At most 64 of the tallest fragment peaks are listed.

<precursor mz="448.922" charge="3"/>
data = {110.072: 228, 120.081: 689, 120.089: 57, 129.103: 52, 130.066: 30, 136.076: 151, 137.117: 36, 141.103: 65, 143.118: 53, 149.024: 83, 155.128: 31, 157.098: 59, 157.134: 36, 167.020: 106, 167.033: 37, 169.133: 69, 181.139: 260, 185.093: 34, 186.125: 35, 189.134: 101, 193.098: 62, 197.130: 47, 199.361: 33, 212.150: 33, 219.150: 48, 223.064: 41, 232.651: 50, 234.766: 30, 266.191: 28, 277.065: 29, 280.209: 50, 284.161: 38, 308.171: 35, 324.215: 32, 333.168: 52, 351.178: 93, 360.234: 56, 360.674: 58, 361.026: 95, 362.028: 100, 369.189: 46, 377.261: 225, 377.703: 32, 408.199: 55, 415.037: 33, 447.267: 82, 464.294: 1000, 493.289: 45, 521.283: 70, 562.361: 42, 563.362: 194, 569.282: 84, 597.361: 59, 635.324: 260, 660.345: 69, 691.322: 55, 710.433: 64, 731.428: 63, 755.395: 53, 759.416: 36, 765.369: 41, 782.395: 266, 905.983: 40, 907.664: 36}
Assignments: 181.139 [y1] | 280.209 [y2] | 377.261 [y3] | 189.134 [y3++] | 464.294 [y4] | 232.651 [y4++] | 563.362 [y5] | 710.433 [y6] | 351.178 [b3] | 408.199 [b4] | 521.283 [b5] | 635.324 [b6] | 782.395 [b7] | 360.234 [y3-NH3] | 447.267 [y4-NH3] | 333.168 [b3-H2O] | 765.369 [b7-NH3] | 186.125 [a2] | 493.289 [a5] | 157.098 [internal SP-CO] | 169.133 [internal PV-CO] | 185.093 [internal SP] | 197.130 [internal PV] | 284.161 [internal VSP] | 308.171 [internal HGI] | 110.072 [imm. H] | 120.081 [imm. F]
Leading candidate: NVHGINFVSPVR[Label:13C(6)]
Confidence: 99%
Other contenders: none
PTMs: a heavy SILAC label on R12 | Formula: C54[13C]6H95N19O16 | Calculated mass: 1343.7405 Da | Matched intensity: 68% | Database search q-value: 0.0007 | From protein: Dipeptidyl peptidase 1 (CTSC, P53634) | Residues: 239-250 | Taxon: Homo sapiens

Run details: Biological source: Homo sapiens. Sample conditions: strain: SNU-1; material: cells; health: stomach cancer; fraction: fraction 7. Digestion: trypsin. Precursors were fragmented using HCD; instrument: Q Exactive.